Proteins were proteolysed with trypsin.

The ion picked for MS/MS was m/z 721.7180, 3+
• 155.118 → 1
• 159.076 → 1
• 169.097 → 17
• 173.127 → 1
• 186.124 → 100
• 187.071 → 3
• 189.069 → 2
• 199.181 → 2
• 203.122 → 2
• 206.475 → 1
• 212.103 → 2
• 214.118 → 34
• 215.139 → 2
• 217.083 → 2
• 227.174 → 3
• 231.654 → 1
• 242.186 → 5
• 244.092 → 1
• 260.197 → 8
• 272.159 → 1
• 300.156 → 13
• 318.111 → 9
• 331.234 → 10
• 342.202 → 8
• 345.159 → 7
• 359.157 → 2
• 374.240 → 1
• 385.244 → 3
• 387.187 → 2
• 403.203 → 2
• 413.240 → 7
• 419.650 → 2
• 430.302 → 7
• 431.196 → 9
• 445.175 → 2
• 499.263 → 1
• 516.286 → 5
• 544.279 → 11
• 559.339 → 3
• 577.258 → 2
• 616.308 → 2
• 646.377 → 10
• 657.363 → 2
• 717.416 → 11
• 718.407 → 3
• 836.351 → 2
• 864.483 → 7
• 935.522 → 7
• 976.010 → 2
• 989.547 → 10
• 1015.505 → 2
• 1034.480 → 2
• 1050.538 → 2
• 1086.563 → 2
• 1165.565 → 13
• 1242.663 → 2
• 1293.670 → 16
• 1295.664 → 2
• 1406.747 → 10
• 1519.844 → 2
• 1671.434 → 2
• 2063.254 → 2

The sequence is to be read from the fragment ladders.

Precursor (3+) at m/z 721.7180: neutral mass 2162.132 Da.

Start at 19.018 (water plus a proton) and follow the y series from the C-terminus:
y2 260.197: +241.179 = a gap that could be K + L/I
y3 331.234: +71.037 = A
y4 430.302: +99.068 = V
y5 559.339: +129.037 = E
y6 646.377: +87.038 = S
y7 717.416: +71.039 = A
y8 864.483: +147.067 = F
y9 935.522: +71.039 = A
y10 1050.538: +115.016 = D
y11 1165.565: +115.027 = D
y12 1293.670: +128.105 = K
y13 1406.747: +113.077 = L/I
y14 1519.844: +113.097 = L/I
From: last y ion; to: whole peptide (MH+); difference: 643.30 = residues left unassigned

The b-ion series, read from the N-terminus, with a start of 1.007 (one proton):
b2 214.118: +213.111 = a gap that could be G + R, or N + V
b3 345.159: +131.041 = M

Between the cleavages of b 345.159 and y 1519.844, by the precursor mass: 299.14 = a gap that could be L/I + W

That gives (213.111 Da)M(299.14 Da)LLKDDAFASEVA(241.179 Da); these steps do not settle the rest. Each L may be isoleucine.

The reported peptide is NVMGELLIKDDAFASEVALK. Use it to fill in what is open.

213.111 = NV (calculated 213.111)
299.14 = GEL (calculated 299.148)
241.179 = LK (calculated 241.179)
Its calculated mass is 2162.129 Da, and the precursor gives 2162.132.

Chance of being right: 0.99
Peaks accounted for: 186.124 = a2, 214.118 = b2, 1293.670 = y12, 1165.565 = y11, 300.156 = int(GEL), 717.416 = y7, 1406.747 = y13, 331.234 = y3, 646.377 = y6, 318.111 = int(MGE), 431.196 = int(MGEL), 260.197 = y2, 430.302 = y4, 345.159 = b3, 935.522 = y9, 413.240 = int(GELL), 864.483 = y8, 242.186 = y2-H2O, 227.174 = int(LL), 187.071 = int(GE), 718.407 = y7 isotope, 559.339 = y5, 1050.538 = y10, 199.181 = int(LL-CO), 387.187 = int(ASEV), 1519.844 = y14, 189.069 = int(MG), 359.157 = int(KDD), 217.083 = int(SE), 159.076 = int(AS)